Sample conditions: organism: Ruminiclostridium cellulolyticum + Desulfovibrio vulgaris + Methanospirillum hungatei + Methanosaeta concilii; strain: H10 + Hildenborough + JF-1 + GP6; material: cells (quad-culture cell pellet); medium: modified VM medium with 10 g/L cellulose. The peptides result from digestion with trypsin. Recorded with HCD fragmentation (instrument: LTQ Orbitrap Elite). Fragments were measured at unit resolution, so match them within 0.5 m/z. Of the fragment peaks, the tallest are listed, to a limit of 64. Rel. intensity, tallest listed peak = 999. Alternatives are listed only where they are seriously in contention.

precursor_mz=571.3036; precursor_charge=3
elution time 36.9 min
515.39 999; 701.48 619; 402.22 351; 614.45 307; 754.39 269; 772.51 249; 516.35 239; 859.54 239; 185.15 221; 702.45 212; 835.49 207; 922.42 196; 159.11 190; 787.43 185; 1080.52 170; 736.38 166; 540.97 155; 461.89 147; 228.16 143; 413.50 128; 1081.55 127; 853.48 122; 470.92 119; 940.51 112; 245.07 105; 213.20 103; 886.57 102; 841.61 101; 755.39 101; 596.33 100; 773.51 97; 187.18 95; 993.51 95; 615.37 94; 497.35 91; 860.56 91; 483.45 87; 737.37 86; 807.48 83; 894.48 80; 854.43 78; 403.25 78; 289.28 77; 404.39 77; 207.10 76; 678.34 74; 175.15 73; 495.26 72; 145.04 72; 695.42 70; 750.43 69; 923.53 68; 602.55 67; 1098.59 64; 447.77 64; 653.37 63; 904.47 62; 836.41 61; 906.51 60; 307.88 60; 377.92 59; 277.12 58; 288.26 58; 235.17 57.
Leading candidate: DEIHTGTVSASVLNLR
Confidence in the match: 99%
Runners-up: none in contention
Bond coverage: 13 of 15
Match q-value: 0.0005
Protein's organism: Ruminiclostridium cellulolyticum
Measured neutral mass: 1710.889 Da
Cleavage: one end was not made by the enzyme
Stretches of unproven order: D1-E2, I3-H4
Fragment assignments:
175.15  y1
245.07  b2
288.26  y2
307.88  y5++
402.22  y3
403.25  y3 iso1
461.89  b9-H2O++
470.92  b9++ or y9-H2O++
495.26  b4
497.35  y4-H2O or b10-H2O++
515.39  y4
516.35  y4 iso1
540.97  b11-H2O++
596.33  b5
614.45  y5
615.37  y5 iso1
653.37  b6
701.48  y6
702.45  y6 iso1
736.38  b7-H2O
737.37  b7-H2O iso1
754.39  b7
755.39  b7 iso1
772.51  y7
773.51  y7 iso1
853.48  b8
854.43  b8 iso1
859.54  y8
860.56  y8 iso1
940.51  b9
993.51  b10-H2O
1080.52  b11-H2O
1081.55  b11-H2O iso1
1098.59  b11